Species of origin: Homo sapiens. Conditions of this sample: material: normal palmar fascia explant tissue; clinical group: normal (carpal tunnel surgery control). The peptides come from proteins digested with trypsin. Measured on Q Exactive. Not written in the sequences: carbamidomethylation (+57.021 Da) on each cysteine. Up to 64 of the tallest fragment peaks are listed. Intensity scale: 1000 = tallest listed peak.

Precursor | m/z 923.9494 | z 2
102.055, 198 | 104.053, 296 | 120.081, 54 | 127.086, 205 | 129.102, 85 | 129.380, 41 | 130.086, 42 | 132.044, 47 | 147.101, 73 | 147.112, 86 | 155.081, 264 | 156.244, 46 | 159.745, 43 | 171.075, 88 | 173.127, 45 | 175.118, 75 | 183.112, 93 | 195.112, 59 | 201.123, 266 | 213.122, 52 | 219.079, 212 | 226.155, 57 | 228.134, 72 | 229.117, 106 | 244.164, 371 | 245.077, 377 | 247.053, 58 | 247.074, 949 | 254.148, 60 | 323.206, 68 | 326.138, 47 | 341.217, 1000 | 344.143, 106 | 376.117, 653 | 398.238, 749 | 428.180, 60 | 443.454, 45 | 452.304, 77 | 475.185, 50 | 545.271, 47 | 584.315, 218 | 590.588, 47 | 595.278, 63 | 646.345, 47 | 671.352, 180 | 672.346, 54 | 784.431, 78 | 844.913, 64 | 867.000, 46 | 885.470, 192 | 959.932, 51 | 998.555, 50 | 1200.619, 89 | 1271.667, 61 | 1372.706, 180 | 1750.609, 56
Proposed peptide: MDEVTADSITLSWGPPK
Probability correct: 99%
Molecular formula: C81H127N19O28S; Intensity explained: 84%; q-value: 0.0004; From protein: Titin (TTN, Q8WZ42); Residues whose order the peaks leave open: M1-D2, D7-S8
Peak labels: y3 at 341.217; b2 at 247.074; y4 at 398.238; b3 at 376.117; int. DE at 245.077; y2 at 244.164; immonium M at 104.053; int. VT at 201.123; int. GP at 155.081; y5 at 584.315; a2 at 219.079; int. GP-CO at 127.086; immonium E at 102.055; y8 at 885.470; y6 at 671.352; y13 at 1372.706; int. DEV at 344.143; int. EV at 229.117; int. VT-H2O at 183.112; y11 at 1200.619; y1 at 147.112; y1-H2O at 129.102; y7 at 784.431; y3-H2O at 323.206; y12 at 1271.667; int. PP at 195.112; y2-H2O at 226.155; y9 at 998.555; b4 at 475.185; int. VT-CO at 173.127; y1-NH3 at 130.086